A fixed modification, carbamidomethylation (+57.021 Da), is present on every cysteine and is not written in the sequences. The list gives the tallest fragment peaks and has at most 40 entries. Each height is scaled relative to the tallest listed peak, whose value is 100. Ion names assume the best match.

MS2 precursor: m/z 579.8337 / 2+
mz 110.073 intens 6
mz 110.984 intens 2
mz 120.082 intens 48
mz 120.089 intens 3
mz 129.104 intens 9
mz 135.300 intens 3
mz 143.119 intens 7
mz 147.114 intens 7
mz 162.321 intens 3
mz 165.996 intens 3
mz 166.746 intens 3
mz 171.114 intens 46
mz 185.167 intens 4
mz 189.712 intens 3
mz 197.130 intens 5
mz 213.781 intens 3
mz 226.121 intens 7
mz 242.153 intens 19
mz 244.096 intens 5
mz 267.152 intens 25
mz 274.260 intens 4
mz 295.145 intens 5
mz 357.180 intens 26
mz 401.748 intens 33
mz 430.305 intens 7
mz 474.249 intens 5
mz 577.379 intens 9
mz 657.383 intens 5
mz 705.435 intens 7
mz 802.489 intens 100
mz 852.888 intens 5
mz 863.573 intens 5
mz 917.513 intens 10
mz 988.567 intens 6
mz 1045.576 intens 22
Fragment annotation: 147.114 = y1, 430.305 = y4, 577.379 = y5, 705.435 = y6, 802.489 = y7, 401.748 = y7 2+, 917.513 = y8, 1045.576 = y10, 171.114 = b2, 242.153 = b3, 357.180 = b4, 129.104 = y1-H2O, 143.119 = a2, 226.121 = int(PQ), 244.096 = int(GAD), 120.082 = imm. F
Likeliest peptide: LGADPQFGLIK - 99%
Mods: none
Formula: C54H87N13O15
Precursor mass error: +7.2 ppm
Share of listed intensity explained: 79%
Cleavages seen: 8 of 10
Protein match: Serine/threonine-protein phosphatase CPPED1 (CPPED1, Q9BRF8)
Organism: Homo sapiens
Observed mass: 1157.653 Da
Residues whose order the peaks leave open: G8-I10

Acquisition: Biological source: Homo sapiens. The technique used to fragment the peptides was HCD.